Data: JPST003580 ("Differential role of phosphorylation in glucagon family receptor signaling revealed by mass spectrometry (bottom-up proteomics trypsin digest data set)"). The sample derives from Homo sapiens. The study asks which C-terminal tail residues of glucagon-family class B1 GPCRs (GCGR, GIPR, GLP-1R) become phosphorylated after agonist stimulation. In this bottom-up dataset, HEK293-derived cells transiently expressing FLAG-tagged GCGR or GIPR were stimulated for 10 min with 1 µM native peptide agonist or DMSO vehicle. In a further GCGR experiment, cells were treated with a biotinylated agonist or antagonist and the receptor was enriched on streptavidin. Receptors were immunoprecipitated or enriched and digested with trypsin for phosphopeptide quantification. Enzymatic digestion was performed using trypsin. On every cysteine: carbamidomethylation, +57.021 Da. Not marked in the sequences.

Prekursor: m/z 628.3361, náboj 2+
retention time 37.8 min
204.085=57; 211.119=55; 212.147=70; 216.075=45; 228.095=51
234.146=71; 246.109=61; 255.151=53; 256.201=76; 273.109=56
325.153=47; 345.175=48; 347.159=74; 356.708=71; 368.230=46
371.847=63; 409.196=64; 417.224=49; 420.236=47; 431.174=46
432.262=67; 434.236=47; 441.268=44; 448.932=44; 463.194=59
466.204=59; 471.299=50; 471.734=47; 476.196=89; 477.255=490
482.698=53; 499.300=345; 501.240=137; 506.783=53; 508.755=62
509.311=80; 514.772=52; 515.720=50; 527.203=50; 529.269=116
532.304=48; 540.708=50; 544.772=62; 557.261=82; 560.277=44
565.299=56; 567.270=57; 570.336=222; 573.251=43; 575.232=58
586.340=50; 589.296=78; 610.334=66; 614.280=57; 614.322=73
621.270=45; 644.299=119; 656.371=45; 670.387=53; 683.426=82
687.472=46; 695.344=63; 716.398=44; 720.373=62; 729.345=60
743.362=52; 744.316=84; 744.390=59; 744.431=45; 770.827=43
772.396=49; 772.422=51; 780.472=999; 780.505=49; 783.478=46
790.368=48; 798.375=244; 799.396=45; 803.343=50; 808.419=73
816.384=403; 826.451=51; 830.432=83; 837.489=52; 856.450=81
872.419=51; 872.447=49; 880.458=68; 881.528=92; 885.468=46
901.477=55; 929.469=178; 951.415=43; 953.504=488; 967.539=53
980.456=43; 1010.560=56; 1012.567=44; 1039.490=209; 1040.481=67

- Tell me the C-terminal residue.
  Arginine [R].

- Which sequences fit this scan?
  SSAETPLAGGLPR
Conf.: 99%

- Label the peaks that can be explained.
  228.095 b3-H2O; 246.109 b3; 368.230 y3-NH3; 432.262 y9-H2O 2+; 441.268 y9 2+; 476.196 b5; 499.300 y5; 509.311 int PLAGGL; 532.304 y11-H2O 2+; 570.336 y6; 573.251 b6; 683.426 y7; 780.472 y8; 881.528 y9; 1010.560 y10